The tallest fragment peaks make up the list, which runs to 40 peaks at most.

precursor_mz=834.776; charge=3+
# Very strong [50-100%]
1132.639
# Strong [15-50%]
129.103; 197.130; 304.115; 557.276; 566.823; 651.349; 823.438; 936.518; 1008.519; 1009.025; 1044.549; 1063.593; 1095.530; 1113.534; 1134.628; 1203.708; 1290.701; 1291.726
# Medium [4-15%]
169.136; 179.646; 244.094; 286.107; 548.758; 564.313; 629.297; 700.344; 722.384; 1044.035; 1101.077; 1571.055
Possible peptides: {"WTVNQAVENAVSAPVITASLFER": "90%"}
Formula: C112H176N30O35
Calculated monoisotopic mass: 2501.2914 Da
Share of listed intensity explained: 53%
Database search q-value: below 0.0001
Stretches of unproven order: W1-A6, V7-A10, S12-A13, P14-V15, L20-R23
Peak labels: {"y10": 1132.64, "y7": 823.44, "y12": 1290.70, "y8": 936.52, "internal PV": 197.13, "y10²⁺": 566.82, "b10": 1113.53, "b10-H2O": 1095.53, "y5": 651.35, "y6": 722.38, "internal EN": 244.09, "b6": 700.34, "internal PV-CO": 169.14, "y4": 564.31}

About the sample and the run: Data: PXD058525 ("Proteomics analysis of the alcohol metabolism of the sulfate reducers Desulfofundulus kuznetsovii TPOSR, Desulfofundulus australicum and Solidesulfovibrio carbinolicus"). Conditions of this sample: material: cells; genotype: wild type; treatment: electron donor: ethanol; dose: 20 mM; medium: sulfate basal medium with cobalt and vitamin B12; time: mid-exponential phase. Protein cleavage by trypsin. MS2 spectra: HCD, acquired on Orbitrap Exploris 480.